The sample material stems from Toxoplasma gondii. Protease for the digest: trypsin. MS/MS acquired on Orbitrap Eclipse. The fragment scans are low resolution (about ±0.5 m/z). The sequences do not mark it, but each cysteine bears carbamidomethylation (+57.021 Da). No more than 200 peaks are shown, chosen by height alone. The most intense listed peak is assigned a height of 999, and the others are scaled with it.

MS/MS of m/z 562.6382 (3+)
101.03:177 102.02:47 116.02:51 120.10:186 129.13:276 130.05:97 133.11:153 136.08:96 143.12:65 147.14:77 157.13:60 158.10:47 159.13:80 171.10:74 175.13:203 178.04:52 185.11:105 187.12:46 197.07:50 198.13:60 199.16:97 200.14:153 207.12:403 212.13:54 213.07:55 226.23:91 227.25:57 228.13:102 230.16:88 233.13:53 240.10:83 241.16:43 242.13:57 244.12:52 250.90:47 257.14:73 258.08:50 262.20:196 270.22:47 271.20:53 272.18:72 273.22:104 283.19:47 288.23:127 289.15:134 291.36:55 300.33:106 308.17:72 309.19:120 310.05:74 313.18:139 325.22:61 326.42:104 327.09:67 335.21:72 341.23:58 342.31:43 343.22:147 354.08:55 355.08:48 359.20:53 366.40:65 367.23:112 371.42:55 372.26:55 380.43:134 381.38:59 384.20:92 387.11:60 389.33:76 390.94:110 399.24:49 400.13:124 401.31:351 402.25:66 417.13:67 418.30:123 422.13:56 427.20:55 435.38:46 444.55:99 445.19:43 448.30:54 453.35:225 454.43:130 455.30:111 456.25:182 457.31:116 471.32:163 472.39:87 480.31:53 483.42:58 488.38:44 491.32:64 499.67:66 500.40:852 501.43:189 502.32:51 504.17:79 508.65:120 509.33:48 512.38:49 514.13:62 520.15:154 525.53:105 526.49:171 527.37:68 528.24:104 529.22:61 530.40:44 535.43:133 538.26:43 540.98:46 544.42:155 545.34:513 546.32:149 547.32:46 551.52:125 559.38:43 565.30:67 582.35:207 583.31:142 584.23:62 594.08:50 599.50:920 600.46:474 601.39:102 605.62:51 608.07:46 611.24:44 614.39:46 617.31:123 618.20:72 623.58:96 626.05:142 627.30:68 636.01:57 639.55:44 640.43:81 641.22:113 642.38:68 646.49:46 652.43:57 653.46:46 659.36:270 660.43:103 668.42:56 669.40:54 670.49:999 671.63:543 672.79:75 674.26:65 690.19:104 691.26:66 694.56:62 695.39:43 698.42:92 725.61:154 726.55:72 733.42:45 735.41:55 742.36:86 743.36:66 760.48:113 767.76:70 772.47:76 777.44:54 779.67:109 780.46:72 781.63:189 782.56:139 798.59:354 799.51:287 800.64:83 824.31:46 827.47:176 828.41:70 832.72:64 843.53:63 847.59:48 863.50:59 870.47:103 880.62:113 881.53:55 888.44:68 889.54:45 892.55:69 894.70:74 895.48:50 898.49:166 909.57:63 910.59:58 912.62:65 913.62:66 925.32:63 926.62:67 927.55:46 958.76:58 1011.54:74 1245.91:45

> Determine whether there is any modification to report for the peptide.
No reportable modification.

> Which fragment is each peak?
y(1) at 175.13; y(2) at 288.23; y(3) at 401.31; y(4) at 500.40; y(5) at 599.50; y(5)^2 at 300.33; y(6) at 670.49; y(7) at 798.59; y(7)^2 at 400.13; y(8) at 926.62; y(13)^2 at 779.67; b(2) at 230.16; b(3) at 343.22; b(4) at 471.32; b(6) at 760.48; b(7) at 888.44; b(6)-H2O at 742.36; b(7)-H2O at 870.47; a(1) at 101.03; b(5)-H2O or y(5)-NH3 at 582.35; y(3) iso1 at 402.25; y(4) iso1 at 501.43; y(5) iso1 at 600.46; y(6) iso1 at 671.63; b(7) iso1 at 889.54; y(8) iso1 at 927.55

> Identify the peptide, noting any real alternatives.
QTLQECQQAVVLLR, very high, 99%

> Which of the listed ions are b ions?
b2, b3, b4, b6 and b7.

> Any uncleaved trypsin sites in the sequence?
No.

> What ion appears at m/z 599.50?
What appears at m/z 599.50 is y(5), namely the last 5 residues (VVLLR), charge 1+.

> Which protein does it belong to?
Myosin H (TGME49_243250, A0A125YQD4), residues 1071 to 1084.